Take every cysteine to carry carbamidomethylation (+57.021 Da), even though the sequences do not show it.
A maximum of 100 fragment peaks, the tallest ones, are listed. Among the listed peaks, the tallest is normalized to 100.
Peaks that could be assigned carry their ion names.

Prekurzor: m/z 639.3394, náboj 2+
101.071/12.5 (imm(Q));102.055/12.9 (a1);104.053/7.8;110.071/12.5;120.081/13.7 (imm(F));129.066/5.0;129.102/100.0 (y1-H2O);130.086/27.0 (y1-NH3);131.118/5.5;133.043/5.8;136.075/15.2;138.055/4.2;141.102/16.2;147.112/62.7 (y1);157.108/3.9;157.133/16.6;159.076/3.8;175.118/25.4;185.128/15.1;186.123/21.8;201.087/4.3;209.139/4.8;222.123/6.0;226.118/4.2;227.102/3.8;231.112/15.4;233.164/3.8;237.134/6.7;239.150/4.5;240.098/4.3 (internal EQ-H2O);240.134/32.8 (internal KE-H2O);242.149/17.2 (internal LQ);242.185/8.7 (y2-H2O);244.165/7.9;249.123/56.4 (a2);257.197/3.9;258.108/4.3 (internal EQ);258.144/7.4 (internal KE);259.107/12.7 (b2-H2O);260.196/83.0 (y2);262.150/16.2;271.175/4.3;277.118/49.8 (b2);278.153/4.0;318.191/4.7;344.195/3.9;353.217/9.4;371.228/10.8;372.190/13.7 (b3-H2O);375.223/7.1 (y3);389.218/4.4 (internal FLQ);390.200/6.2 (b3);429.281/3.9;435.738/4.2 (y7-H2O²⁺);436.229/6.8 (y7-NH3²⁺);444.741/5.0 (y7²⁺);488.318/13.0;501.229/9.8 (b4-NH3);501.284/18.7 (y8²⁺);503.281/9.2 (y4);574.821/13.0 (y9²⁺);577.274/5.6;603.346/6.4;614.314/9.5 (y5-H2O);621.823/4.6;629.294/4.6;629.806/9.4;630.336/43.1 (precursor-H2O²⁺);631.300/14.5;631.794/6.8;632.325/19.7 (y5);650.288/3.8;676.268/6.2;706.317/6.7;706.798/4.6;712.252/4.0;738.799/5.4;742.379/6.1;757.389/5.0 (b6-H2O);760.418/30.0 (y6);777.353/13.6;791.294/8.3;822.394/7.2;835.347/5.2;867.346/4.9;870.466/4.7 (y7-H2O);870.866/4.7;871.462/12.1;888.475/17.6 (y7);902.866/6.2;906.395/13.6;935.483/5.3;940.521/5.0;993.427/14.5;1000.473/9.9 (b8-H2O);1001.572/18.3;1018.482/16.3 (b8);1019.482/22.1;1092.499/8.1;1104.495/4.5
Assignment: EFLQKEQDLK (99%)
Mods: none
Monoisotopic mass: 1276.6663 Da
Mass error: -1.6 ppm
Protein's organism: Homo sapiens
Observed mass: 1276.664 Da
Order not shown by the fragments: none

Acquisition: In terms of species, the sample is from Homo sapiens. Sample conditions: method: strong cation exchange fractionation; extract: strong cation exchange peptide fraction; fraction: SCX fraction 4. Proteins were subjected to digestion with trypsin. Fragmentation by HCD.